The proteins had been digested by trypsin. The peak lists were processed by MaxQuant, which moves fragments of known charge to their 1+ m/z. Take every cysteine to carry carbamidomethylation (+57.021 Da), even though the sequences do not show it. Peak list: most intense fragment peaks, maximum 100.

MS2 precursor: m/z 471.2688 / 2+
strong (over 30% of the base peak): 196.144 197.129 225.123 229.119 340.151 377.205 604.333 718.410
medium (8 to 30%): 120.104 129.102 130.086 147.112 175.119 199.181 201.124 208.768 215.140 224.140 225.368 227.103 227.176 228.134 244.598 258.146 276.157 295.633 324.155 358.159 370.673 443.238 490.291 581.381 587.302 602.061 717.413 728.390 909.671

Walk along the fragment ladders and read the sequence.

The precursor m/z of 471.2688 at charge 2+ translates to a neutral mass of 940.523 Da.

y ions in order from the C-terminus, measured from water plus a proton (19.018):
y1 147.112: +128.094 = K
y2 276.157: +129.045 = E
y3 377.205: +101.048 = T
y4 490.291: +113.086 = L/I
y5 604.333: +114.042 = N
y6 717.413: +113.080 = L/I
Interval from the last y ion to the full peptide (MH+): 224.12 = a gap that this step does not resolve

Reading, N- to C-terminus: [gap 224.12]LNLTEK (unresolved stretches are given as masses). Leu and Ile weigh the same, so both are written L.

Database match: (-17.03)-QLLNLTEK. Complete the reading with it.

The gap of 224.12 is (-17.03)-QL, calculated 224.116.
Whole peptide: calculated 940.523 Da, measured 940.523.

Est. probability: 99%
Peak labels: y5 (604.333), a2 (197.129), b2 (225.123), y3 (377.205), y4 (490.291), y2-18 (258.146), internal-LN (228.134), y2 (276.157), y5-17 (587.302), internal-LL (227.176), y1 (147.112), internal-LT (215.140), y1-17 (130.086), y6 (717.413), internal-LL-28 (199.181), y1-18 (129.102)